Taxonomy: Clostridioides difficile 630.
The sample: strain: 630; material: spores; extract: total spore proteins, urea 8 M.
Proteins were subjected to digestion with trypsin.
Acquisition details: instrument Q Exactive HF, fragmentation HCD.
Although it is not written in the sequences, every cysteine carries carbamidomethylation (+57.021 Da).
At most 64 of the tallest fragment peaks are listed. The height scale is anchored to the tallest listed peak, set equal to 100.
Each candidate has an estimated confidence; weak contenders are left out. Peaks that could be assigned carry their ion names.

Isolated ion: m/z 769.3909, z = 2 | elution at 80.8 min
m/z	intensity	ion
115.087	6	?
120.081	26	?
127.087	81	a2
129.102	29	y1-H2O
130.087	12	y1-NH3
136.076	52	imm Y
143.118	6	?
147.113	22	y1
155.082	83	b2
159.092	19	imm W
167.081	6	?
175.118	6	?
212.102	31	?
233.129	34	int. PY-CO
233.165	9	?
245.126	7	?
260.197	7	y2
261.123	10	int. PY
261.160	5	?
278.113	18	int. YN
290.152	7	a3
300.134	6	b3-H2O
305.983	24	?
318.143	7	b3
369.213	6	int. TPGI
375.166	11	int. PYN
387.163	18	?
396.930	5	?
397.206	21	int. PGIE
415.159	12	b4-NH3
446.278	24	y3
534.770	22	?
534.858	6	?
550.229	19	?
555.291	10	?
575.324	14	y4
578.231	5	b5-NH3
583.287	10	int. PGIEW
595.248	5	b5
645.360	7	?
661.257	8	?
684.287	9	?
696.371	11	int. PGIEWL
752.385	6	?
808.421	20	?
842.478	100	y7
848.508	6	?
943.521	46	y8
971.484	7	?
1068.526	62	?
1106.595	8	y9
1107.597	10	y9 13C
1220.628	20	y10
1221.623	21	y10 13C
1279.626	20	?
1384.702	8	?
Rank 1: GPYNYTPGIEWLK, almost certain, 99%
Mass error: +3.9 ppm
Share of listed intensity explained: 67%
Backbone bonds with an ion: 9 of 12
Species: Clostridioides difficile
Neutral mass: 1536.767 Da
Order not shown by the fragments: G1-P2, P7-I9